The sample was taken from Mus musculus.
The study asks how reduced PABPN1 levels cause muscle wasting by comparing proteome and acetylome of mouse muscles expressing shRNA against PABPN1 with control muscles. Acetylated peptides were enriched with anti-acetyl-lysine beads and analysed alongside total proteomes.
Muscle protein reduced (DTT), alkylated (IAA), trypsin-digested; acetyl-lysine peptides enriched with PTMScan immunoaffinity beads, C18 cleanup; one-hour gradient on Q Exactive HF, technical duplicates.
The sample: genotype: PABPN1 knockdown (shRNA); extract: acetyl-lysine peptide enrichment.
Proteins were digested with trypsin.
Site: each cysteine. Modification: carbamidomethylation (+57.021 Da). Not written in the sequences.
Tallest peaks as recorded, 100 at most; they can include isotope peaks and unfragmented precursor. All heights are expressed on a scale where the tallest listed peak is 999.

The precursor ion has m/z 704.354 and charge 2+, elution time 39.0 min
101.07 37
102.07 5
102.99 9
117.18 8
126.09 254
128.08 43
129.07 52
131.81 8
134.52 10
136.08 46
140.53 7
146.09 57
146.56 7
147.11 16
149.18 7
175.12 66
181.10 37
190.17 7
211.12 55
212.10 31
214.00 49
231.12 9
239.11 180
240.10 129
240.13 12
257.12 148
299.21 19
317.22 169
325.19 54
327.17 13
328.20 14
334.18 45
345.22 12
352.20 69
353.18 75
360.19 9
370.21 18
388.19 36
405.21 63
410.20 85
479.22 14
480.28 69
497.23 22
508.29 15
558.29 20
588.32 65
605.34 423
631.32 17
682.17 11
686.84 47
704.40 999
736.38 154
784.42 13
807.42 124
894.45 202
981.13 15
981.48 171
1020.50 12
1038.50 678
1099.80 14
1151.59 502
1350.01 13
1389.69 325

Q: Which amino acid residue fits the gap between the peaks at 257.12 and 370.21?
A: gap=113.09; residue=leucine or isoleucine (L/I); residue mass=113.08

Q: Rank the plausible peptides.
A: QQIGSSAMPYK[Acetyl]R (confidence 0.99)

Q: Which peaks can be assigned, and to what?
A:
101.07 a1
126.09 immonium K(ac)-17
136.08 immonium Y
175.12 y1
239.11 b2-18
240.10 b2-17
257.12 b2
328.20 y2-17
334.18 internal-YK[Acetyl]
345.22 y2
352.20 b3-18
353.18 b3-17
370.21 b3
410.20 b4-17
497.23 b5-17
508.29 y3
588.32 y4-17
605.34 y4
631.32 y11-18^2+
736.38 y5
807.42 y6
894.45 y7
981.48 y8
1020.50 y9-18
1038.50 y9
1151.59 y10

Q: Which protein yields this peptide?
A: Adenylosuccinate lyase (Adsl, P54822), residues 285 to 296.

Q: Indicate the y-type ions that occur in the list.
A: y1, y2, y3, y4, y5, y6, y7, y8, y9 and y10.